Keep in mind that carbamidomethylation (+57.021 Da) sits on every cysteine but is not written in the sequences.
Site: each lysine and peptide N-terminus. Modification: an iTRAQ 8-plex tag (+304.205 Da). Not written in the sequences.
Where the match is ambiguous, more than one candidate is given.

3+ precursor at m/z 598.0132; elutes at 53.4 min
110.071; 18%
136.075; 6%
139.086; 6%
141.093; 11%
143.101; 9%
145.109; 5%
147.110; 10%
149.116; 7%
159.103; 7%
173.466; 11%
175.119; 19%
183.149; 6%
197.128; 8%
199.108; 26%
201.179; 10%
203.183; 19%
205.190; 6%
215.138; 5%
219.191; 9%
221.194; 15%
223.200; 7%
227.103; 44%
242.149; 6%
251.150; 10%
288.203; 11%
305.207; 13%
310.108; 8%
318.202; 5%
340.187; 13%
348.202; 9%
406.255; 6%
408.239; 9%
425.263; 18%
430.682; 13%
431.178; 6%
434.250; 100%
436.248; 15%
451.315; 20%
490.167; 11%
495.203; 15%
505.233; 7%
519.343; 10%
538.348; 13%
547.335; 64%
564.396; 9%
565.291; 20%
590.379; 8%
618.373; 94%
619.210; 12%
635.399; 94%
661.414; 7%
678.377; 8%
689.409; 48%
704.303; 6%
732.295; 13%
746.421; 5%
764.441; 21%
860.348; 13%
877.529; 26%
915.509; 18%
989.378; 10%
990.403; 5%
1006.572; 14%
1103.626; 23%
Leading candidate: EIAAPELEPLHLR, probability 99%
Modified residues: only the fixed ones
Molecular formula: C74[13C]7H134N21[15N]O23
Share of listed intensity explained: 67%
Bonds covered: 12 of 12
Neutral mass: 1791.018 Da
Residues the ladder does not order: none
Fragment annotation:
110.071; 18% <immonium H>
136.075; 6% <n/a>
139.086; 6% <n/a>
141.093; 11% <n/a>
143.101; 9% <n/a>
145.109; 5% <n/a>
147.110; 10% <n/a>
149.116; 7% <n/a>
159.103; 7% <n/a>
173.466; 11% <n/a>
175.119; 19% <y1>
183.149; 6% <n/a>
197.128; 8% <n/a>
199.108; 26% <int(PE-CO)>
201.179; 10% <n/a>
203.183; 19% <n/a>
205.190; 6% <n/a>
215.138; 5% <n/a>
219.191; 9% <n/a>
221.194; 15% <n/a>
223.200; 7% <n/a>
227.103; 44% <int(PE)>
242.149; 6% <n/a>
251.150; 10% <int(LH)>
288.203; 11% <y2>
305.207; 13% <n/a>
310.108; 8% <n/a>
318.202; 5% <y5²⁺>
340.187; 13% <int(PEL)>
348.202; 9% <int(PLH)>
406.255; 6% <a1>
408.239; 9% <y3-NH3>
425.263; 18% <y3>
430.682; 13% <n/a>
431.178; 6% <n/a>
434.250; 100% <b1>
436.248; 15% <n/a>
451.315; 20% <n/a>
490.167; 11% <n/a>
495.203; 15% <n/a>
505.233; 7% <n/a>
519.343; 10% <a2>
538.348; 13% <y4>
547.335; 64% <b2>
564.396; 9% <n/a>
565.291; 20% <n/a>
590.379; 8% <a3>
618.373; 94% <b3>
619.210; 12% <n/a>
635.399; 94% <y5>
661.414; 7% <a4>
678.377; 8% <n/a>
689.409; 48% <b4>
704.303; 6% <n/a>
732.295; 13% <n/a>
746.421; 5% <y6-H2O>
764.441; 21% <y6>
860.348; 13% <n/a>
877.529; 26% <y7>
915.509; 18% <b6>
989.378; 10% <n/a>
990.403; 5% <n/a>
1006.572; 14% <y8>
1103.626; 23% <y9>

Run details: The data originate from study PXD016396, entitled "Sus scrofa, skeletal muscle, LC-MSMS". The sample was taken from Sus scrofa domesticus. The sample: run type: fraction series; strain: Duroc x Landrace x Large White crossbred; material: longissimus dorsi skeletal muscle; multiplexed diets: control (1.31% lysine), lysine deficiency (0.83% lysine), lysine rescue, pooled reference; fraction: 14. Protein cleavage by trypsin. For these measurements the instrument was Orbitrap Fusion and fragmentation was done by HCD.